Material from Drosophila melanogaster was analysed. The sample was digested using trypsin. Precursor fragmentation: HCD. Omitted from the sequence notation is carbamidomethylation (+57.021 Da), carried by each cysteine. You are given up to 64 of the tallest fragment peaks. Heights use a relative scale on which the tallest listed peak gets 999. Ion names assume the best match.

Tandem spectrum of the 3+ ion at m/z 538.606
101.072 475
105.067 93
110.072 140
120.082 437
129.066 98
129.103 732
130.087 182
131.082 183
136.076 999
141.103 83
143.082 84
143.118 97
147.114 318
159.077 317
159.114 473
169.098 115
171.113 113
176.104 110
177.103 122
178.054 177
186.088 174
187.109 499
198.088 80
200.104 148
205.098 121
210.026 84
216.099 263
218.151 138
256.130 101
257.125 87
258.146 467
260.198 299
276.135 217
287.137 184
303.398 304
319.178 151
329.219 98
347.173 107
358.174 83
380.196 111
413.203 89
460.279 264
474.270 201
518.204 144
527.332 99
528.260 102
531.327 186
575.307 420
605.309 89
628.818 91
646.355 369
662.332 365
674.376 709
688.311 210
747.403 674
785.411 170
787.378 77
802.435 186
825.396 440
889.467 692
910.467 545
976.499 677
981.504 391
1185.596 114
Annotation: 147.11 y1 +K | 218.15 y2 +A | 531.33 y5 +ANK | 646.36 y6 +D | 747.40 y7 +T | 910.47 y8 +Y | 981.50 y9 +A | 1185.60 y11 +GF | 628.82 y12^2 +A | 159.08 b2 +TG | 287.14 b3 +Q | 358.17 b4 +A | 129.10 y1-18 | 130.09 y1-17 | 329.22 y3-17 | 131.08 a2 | 200.10 internal AAG | 257.13 internal GQA | 276.14 internal AGF | 347.17 internal AAGF | 101.07 Q immonium | 120.08 F immonium | 136.08 Y immonium
Proposed sequence: TGQAAGFAYTDANKAK
Confidence: secure
PTMs: none; Monoisotopic mass: 1612.7845 Da; Bond coverage: 11 of 15; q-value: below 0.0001; Source protein: Cytochrome c-2 (Cyt-c-p, P84029); Position in protein: 45-60; Neutral mass: 1612.796 Da; Order taken from the database: T1-G2, G6-F7, A12-K14
Probable second peptide in the scan: VSSQVDAEIK [z=2] - 187.11 b2 | 260.20 y2 | 460.28 y4 | 575.31 y5 | 674.38 y6 | 802.44 y7 | 889.47 y8 | 976.50 y9